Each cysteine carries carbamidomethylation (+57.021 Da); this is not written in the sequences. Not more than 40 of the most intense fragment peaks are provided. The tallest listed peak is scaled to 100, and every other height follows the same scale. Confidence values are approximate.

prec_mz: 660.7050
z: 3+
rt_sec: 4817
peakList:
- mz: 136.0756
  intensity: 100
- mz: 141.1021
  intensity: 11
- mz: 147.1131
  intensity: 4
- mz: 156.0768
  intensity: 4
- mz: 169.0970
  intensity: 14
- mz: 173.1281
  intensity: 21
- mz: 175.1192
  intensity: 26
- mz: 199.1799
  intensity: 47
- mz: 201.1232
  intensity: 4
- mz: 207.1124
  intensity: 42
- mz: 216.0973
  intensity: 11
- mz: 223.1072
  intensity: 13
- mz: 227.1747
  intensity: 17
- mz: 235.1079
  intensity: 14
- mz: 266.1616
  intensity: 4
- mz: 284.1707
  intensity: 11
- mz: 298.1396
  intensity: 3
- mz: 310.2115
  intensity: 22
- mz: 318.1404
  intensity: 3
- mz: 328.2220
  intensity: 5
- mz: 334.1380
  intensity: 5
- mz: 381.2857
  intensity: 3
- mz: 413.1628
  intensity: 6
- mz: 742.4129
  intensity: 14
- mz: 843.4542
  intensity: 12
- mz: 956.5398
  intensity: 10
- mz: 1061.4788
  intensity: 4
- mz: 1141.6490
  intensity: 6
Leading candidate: LLTVPAEDGKLTPELIDR, 90%
Error: -0.4 ppm
Intensity explained: 39%
Bonds covered: 7 of 17
Precursor neutral mass: 1979.093 Da
Fragment ions:
199.18,a2
175.12,y1
310.21,b3-H2O
227.17,b2
742.41,y6
843.45,y7
956.54,y8
413.16,internal PAED
1141.65,y10
328.22,b3
298.14,internal PAE

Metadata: In terms of species, the sample is from Microbacterium sp. LEw-1055. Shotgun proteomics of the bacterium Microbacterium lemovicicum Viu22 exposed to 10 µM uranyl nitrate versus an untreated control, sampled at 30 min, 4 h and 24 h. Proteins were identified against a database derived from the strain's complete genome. Recorded for this sample: strain: Viu22. Proteolytic enzyme: trypsin. Recorded on Q Exactive HF.